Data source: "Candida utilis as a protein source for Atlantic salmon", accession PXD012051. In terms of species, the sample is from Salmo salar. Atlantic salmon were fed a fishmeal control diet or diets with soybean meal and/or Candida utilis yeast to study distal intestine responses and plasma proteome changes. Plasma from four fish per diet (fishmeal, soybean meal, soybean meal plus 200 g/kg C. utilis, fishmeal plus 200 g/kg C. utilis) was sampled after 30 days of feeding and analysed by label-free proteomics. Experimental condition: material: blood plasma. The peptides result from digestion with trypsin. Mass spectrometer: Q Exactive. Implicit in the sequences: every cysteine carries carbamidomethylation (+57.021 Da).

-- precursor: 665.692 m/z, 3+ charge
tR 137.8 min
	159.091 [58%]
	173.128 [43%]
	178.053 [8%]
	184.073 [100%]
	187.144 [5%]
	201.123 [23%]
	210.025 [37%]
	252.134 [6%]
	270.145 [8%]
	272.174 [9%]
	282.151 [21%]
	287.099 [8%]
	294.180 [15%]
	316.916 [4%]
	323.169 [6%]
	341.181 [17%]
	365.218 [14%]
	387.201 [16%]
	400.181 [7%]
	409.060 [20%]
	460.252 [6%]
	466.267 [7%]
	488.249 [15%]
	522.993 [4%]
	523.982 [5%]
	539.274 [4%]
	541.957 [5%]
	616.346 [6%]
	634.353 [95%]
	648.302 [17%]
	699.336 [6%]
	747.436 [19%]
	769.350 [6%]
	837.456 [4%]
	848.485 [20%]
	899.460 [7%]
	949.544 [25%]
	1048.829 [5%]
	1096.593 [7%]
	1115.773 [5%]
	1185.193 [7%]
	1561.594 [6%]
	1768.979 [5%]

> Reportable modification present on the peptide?
No modification to report.

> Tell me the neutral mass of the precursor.
Mass (neutral) 1994.054 Da, computed as (m/z − 1.00728) × 3.

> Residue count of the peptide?
Length: 18 residues.

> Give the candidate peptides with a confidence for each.
SLWLDGNLFTTLPATAFK
Match confidence: 0.99
Not ruled out: none in contention

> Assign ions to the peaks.
159.09 is immonium W, 173.13 is a2, 201.12 is b2, 252.13 is int. PAT-H2O, 270.15 is int. PAT, 287.10 is int. DGN, 294.18 is y2, 341.18 is int. PATA, 365.22 is y3, 387.20 is b3, 400.18 is int. LDGN, 466.27 is y4, 488.25 is int. PATAF, 616.35 is y6-H2O, 634.35 is y6, 747.44 is y7, 769.35 is b7-NH3, 848.49 is y8, 899.46 is b8, 1096.59 is y10

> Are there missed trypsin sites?
Missed cleavages: none.

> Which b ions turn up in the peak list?
b2, b3 and b8.